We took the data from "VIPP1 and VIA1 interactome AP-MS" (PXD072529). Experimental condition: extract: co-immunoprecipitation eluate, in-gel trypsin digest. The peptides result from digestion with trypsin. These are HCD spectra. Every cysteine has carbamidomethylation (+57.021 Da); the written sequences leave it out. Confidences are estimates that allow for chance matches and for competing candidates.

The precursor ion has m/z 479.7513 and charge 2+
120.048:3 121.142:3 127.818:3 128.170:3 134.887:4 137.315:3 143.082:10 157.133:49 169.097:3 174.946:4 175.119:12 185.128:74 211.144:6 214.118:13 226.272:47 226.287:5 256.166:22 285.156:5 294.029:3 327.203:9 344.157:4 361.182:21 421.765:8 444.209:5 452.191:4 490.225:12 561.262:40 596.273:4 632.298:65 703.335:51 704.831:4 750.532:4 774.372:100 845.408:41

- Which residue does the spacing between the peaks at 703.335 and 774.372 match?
  The step is 71.037; alanine (A) has residue mass 71.037 and matches it.

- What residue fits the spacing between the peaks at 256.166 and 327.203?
  A residue mass of 71.037, that of alanine (A), matches the observed gap of 71.037.

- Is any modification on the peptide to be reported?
  The answer is no.

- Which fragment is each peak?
  774.37 [y8], 185.13 [b2], 632.30 [y6], 703.34 [y7], 157.13 [a2], 845.41 [y9], 561.26 [y5], 256.17 [b3], 361.18 [y3], 214.12 [internal AAA], 490.23 [y4], 175.12 [y1], 143.08 [internal AA], 327.20 [b4], 285.16 [internal AAAA], 344.16 [y3-17]

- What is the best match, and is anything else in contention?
  LAAAAAEGER (secure)

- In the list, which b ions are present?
  b2, b3 and b4.

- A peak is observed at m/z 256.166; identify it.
  The signal at m/z 256.166 is annotated b3: the first 3 residues (LAA), charge 1+.

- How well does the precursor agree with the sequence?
  Theoretical m/z 479.7513; mass error +0.1 ppm.